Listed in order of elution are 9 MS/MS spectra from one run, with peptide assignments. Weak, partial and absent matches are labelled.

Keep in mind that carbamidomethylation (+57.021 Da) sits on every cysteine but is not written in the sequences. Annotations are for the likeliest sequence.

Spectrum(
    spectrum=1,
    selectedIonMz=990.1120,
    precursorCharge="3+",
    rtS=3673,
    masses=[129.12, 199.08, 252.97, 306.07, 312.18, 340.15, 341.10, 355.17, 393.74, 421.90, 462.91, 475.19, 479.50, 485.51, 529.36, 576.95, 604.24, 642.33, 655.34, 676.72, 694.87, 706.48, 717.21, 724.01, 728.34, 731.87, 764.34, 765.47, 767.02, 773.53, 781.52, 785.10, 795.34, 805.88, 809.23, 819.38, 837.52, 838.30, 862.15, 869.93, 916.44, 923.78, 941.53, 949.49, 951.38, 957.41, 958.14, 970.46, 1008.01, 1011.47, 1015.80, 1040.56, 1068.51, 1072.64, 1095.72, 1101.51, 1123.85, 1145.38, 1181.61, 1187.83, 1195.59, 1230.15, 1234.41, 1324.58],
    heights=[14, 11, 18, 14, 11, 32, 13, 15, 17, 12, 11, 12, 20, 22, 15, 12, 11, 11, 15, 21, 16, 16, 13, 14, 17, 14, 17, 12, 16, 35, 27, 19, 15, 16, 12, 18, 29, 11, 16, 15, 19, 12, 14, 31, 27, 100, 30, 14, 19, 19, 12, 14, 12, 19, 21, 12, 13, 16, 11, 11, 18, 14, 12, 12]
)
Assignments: 479.50 y9^2; 1072.64 y10; 1324.58 y12; 951.38 y17^2; 1015.80 y18^2; 340.15 b4-98; 604.24 b6-18; 1195.59 b12-98; 724.01 b14-98^2; 129.12 a1
Peptide call: RGGS[+79.9663]PSNDSQVQHNVHDDQCAVGVAPR at M+1 (prob. 60%); or RGGSPS[+79.9663]NDSQVQHNVHDDQCAVGVAPR at M+1 (prob. 5%); or none of these (prob. 35%)
The doubt is over which residue is modified.

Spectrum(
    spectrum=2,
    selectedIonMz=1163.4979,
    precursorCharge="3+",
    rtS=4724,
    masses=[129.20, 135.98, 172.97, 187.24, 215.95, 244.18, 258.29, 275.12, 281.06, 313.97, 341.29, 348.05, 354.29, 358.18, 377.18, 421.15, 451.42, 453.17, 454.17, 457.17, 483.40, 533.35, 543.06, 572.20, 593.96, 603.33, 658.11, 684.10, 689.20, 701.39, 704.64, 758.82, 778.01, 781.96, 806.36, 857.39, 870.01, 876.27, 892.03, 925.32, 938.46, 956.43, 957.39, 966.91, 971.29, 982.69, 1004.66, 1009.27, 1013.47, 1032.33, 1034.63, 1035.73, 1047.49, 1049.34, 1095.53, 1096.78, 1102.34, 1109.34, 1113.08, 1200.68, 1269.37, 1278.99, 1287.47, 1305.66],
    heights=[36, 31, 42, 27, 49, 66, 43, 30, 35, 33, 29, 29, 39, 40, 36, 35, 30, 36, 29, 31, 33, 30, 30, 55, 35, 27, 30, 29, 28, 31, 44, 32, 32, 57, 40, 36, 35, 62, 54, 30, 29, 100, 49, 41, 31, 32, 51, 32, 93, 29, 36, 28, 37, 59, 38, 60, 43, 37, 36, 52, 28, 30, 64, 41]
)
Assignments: 603.33 y5; 956.43 y8; 457.17 b5; 572.20 b6; 701.39 b7; 938.46 y8-18; 684.10 b7-17; 857.39 b9-98; 1032.33 b19-18^2; 957.39 y8+i
Peptide call: AADQADESS[+79.9663]PLLS[+79.9663]PSNSNHPSEHPQQDLNNK at M+1 (prob. 25%); or AADQADESS[+79.9663]PLLSPSNSNHPS[+79.9663]EHPQQDLNNK at M+1 (prob. 10%); or AADQADESS[+79.9663]PLLSPS[+79.9663]NSNHPSEHPQQDLNNK at M+1 (prob. 5%); or AADQADESSPLLSPSNS[+79.9663]NHPS[+79.9663]EHPQQDLNNK at M+1 (prob. 5%); or none of these (prob. 55%)
The doubt is over which residue is modified.

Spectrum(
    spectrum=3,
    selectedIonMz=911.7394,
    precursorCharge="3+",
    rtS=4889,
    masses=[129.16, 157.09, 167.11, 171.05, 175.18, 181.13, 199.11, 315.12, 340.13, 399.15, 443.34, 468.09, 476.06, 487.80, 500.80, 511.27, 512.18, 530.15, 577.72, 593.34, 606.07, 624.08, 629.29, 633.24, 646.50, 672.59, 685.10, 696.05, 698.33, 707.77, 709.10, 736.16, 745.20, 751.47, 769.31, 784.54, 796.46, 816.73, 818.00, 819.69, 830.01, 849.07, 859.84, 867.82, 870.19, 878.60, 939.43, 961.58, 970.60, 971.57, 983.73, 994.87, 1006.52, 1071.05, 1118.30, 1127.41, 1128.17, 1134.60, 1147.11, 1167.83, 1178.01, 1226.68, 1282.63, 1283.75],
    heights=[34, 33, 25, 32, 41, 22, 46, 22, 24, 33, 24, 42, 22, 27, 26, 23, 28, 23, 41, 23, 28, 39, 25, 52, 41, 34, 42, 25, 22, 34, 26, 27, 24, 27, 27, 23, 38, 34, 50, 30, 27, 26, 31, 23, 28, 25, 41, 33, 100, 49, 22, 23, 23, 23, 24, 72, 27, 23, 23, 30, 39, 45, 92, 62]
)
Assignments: 175.18 y1; 399.15 y3; 633.24 y5; 796.46 y6; 970.60 y8; 593.34 y11^2; 1282.63 y12; 1006.52 y20^2; 784.54 y23^3; 1226.68 y24^2; 167.11 b2-18; 769.31 b17-98^2; 157.09 a2 or y1-18; 971.57 y8+i; 1283.75 y12+i
Peptide call: LAPTN[+0.9840]S[+79.9663]GGSGGKLDDPSGASSYYASHR (prob. 75%); or none of these (prob. 25%)

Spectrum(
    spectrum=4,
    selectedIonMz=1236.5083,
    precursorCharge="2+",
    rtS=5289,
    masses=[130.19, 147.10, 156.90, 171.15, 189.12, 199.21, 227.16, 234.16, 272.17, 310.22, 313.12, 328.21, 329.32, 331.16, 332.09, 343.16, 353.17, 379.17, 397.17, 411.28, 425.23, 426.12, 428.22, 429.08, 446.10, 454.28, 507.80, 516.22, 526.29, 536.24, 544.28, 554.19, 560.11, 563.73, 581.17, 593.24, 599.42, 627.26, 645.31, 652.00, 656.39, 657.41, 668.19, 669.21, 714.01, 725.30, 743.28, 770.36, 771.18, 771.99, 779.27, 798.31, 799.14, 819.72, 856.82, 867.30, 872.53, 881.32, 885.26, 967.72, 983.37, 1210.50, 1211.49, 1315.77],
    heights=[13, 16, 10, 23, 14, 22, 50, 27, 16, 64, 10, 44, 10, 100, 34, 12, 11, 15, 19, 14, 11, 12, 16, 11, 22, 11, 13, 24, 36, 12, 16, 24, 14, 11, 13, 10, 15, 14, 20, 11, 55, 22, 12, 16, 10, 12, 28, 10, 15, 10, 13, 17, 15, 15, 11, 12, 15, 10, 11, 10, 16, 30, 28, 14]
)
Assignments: 147.10 y1; 234.16 y2; 331.16 y3; 446.10 y4; 656.39 y6; 743.28 y7; 872.53 y8; 189.12 b2; 516.22 b5; 313.12 y3-18; 428.22 y4-18; 171.15 b2-18; 272.17 b3-18; 657.41 y6+i
Peptide call: TSTPETSEPES[+79.9663]EEDESPIDPSK at M+1 (prob. 55%); or TST[+79.9663]PETSEPESEEDESPIDPSK at M+1 (prob. 10%); or TSTPETS[+79.9663]EPESEEDESPIDPSK at M+1 (prob. 10%); or TSTPETSEPESEEDES[+79.9663]PIDPSK at M+1 (prob. 10%)
The doubt is over which residue is modified.
Protein's organism: Saccharomyces cerevisiae

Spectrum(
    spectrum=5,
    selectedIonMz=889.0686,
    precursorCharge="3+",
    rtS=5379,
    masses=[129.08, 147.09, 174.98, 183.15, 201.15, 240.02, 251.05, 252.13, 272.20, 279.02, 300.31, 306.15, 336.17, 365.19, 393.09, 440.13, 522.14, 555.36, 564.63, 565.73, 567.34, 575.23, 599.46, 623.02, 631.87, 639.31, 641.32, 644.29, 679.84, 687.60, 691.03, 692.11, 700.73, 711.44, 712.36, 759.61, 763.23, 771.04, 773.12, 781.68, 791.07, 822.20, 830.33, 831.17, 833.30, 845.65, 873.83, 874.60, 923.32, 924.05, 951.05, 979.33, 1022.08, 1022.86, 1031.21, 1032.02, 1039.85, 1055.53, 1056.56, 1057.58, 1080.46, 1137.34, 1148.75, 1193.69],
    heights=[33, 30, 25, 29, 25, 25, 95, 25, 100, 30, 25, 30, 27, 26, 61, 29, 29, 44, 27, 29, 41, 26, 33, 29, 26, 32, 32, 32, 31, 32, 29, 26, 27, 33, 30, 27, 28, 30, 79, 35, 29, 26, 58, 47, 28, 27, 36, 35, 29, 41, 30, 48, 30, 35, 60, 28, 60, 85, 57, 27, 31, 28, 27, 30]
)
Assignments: 174.98 y1; 272.20 y2; 822.20 y13^2; 1080.46 y18^2; 1193.69 y21^2; 279.02 b2; 336.17 b3; 393.09 b4; 644.29 b12^2; 641.32 y5-98; 1055.53 y9-98; 773.12 y13-98^2; 1031.21 y18-98^2; 575.23 b6-18; 251.05 a2; 365.19 a4; 923.32 y15^2 or y16-98^2
Peptide call: DYGGISQVSDHQSHPIGFHYS[+79.9663]PR at M+1 (prob. 98%)
Elemental formula: C114H163N34O39P | Bond coverage: 8 of 22 | Protein's organism: Saccharomyces cerevisiae

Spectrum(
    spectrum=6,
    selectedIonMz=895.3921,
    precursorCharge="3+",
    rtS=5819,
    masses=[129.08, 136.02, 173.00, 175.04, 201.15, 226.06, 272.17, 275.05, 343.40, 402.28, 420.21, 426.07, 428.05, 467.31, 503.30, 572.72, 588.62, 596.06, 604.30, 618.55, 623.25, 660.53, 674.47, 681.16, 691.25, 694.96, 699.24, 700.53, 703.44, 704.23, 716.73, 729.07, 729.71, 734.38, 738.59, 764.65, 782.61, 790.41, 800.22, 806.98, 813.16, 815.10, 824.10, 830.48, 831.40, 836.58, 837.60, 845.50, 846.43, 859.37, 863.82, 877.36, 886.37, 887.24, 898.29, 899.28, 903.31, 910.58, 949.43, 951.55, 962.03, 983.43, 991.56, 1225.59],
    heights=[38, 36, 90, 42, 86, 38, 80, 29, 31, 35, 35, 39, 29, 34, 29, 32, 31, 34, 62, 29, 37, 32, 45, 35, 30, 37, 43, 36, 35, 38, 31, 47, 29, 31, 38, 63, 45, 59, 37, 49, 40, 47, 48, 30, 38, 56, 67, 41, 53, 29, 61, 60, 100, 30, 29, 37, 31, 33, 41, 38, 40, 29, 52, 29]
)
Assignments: 175.04 y1; 402.28 y3; 503.30 y4; 604.30 y5; 703.44 y6; 790.41 y7; 877.36 y8; 991.56 y9; 201.15 b2; 272.17 b3; 824.10 b8; 674.47 b13^2; 859.37 y8-18; 173.00 a2; 898.29 b18-98^2 or b10-98
Peptide call: TVAADQS[+79.9663]ATAPSS[+79.9663]PTM[+15.9949]NSSVTTINR at M+1 (prob. 30%); or TVAADQSAT[+79.9663]APSS[+79.9663]PTM[+15.9949]NSSVTTINR at M+1 (prob. 15%); or TVAADQSATAPS[+79.9663]S[+79.9663]PTM[+15.9949]NSSVTTINR at M+1 (prob. 15%); or TVAADQS[+79.9663]ATAPS[+79.9663]SPTM[+15.9949]NSSVTTINR at M+1 (prob. 10%); or none of these (prob. 30%)
The doubt is over which residue is modified.

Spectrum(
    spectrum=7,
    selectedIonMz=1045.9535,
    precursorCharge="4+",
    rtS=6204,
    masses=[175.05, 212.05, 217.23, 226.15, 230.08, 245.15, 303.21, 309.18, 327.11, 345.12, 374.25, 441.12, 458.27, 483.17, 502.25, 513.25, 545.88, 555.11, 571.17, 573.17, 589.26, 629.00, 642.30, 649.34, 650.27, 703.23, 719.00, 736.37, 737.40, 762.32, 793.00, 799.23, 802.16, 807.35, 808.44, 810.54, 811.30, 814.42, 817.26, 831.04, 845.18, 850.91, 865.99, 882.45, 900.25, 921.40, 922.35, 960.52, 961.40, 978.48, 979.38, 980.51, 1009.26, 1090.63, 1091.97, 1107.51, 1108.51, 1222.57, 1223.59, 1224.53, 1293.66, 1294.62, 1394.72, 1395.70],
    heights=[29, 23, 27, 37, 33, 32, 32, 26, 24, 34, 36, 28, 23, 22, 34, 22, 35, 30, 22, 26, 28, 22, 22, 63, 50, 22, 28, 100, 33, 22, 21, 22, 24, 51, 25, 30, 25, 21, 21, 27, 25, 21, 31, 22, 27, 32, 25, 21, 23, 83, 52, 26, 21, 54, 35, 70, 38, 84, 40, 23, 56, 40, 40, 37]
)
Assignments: 175.05 y1; 303.21 y2; 374.25 y3; 502.25 y4; 649.34 y5; 736.37 y6; 807.35 y7; 921.40 y8; 978.48 y9; 1107.51 y10; 1222.57 y11; 1293.66 y12; 1394.72 y13; 762.32 y14^2; 810.54 y15^2; 217.23 b2; 961.40 b9; 960.52 y9-18; 737.40 y6+i; 808.44 y7+i; 979.38 y9+i; 1108.51 y10+i; 1223.59 y11+i; 1294.62 y12+i; 1395.70 y13+i
Peptide call: DTSNNNNSNVNDEDNDLLTQDNNPQTADEGNASFQAQR at M+1 (prob. 30%); or DTSNNNNSNVN[+0.9840]DEDNDLLTQDNNPQTADEGNASFQAQR (prob. 10%); or DTSNNNNSNVNDEDN[+0.9840]DLLTQDNNPQTADEGNASFQAQR (prob. 10%); or DTSNNNNSNVNDEDNDLLTQDNNPQTADEGN[+0.9840]ASFQAQR (prob. 5%); or none of these (prob. 45%)

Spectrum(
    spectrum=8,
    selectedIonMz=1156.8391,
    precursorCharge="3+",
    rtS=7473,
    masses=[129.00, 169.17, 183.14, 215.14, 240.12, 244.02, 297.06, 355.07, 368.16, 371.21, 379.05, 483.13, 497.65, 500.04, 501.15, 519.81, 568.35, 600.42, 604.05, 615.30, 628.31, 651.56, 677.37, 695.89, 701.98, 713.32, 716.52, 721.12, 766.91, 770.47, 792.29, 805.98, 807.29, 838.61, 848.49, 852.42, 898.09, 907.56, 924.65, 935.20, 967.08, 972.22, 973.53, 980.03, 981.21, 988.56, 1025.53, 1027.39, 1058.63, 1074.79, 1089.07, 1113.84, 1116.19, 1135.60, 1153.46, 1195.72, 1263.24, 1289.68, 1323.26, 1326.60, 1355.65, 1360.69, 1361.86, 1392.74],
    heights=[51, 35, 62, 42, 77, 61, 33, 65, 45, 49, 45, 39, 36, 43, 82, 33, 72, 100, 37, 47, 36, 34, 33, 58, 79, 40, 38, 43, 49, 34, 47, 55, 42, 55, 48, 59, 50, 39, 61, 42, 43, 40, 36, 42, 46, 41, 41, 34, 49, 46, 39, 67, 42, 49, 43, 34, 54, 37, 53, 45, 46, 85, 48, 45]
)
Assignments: 501.15 y4; 600.42 y5; 713.32 y6; 1135.60 y10; 1360.69 y12; 898.09 y16^2; 1326.60 y23^2; 1361.86 y12+i
Peptide call: FGASEASS[+79.9663]PYGQS[+79.9663]MLDM[+15.9949]TAPQPTSHIVPTQR at M+1 (prob. 30%); or FGAS[+79.9663]EASSPYGQS[+79.9663]MLDM[+15.9949]TAPQPTSHIVPTQR at M+1 (prob. 15%); or FGAS[+79.9663]EASS[+79.9663]PYGQSMLDM[+15.9949]TAPQPTSHIVPTQR at M+1 (prob. 10%); or FGASEAS[+79.9663]SPYGQS[+79.9663]MLDM[+15.9949]TAPQPTSHIVPTQR at M+1 (prob. 10%); or none of these (prob. 35%)
The doubt is over which residue is modified.

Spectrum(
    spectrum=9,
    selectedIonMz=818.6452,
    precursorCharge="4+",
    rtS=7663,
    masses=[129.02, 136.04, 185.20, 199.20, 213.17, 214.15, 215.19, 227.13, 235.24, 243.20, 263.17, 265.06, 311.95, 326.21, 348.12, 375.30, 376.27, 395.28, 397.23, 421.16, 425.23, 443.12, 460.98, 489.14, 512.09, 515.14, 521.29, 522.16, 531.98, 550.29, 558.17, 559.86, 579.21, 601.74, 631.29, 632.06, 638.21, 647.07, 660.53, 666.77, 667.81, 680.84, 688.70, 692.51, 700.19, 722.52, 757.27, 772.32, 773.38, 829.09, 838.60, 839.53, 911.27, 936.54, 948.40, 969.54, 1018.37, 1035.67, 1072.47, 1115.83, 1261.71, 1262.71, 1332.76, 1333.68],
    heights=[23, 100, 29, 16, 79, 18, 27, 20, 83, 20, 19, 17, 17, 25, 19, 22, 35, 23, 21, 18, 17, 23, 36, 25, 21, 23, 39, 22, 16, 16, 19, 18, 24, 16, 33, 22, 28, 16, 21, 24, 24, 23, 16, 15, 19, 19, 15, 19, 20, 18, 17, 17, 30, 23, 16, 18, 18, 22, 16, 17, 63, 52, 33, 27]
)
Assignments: 521.29 y4; 936.54 y8; 1035.67 y9; 1261.71 y11; 1332.76 y12; 911.27 y16^2; 263.17 b2; 838.60 b7; 243.20 y2-18; 235.24 a2; 631.29 y5-18 or y11^2; 136.04 Imm-Y; 1262.71 y11+i; 1333.68 y12+i
Peptide call: YVPDVTYTLCGT[+79.9663]PDYIAPEVVSTKPYNK at M+1 (prob. 45%); or YVPDVTY[+79.9663]TLCGTPDYIAPEVVSTKPYNK at M+1 (prob. 15%); or YVPDVTYT[+79.9663]LCGTPDYIAPEVVSTKPYNK at M+1 (prob. 15%); or YVPDVT[+79.9663]YTLCGTPDYIAPEVVSTKPYNK at M+1 (prob. 10%); or none of these (prob. 15%)
The doubt is over which residue is modified.

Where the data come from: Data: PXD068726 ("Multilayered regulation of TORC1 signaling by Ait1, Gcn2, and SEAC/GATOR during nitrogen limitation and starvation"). The sample was taken from Saccharomyces cerevisiae. Proteolysis was carried out with trypsin. Mass spectrometer: Orbitrap Fusion Lumos. The fragment scans are low resolution (about ±0.5 m/z).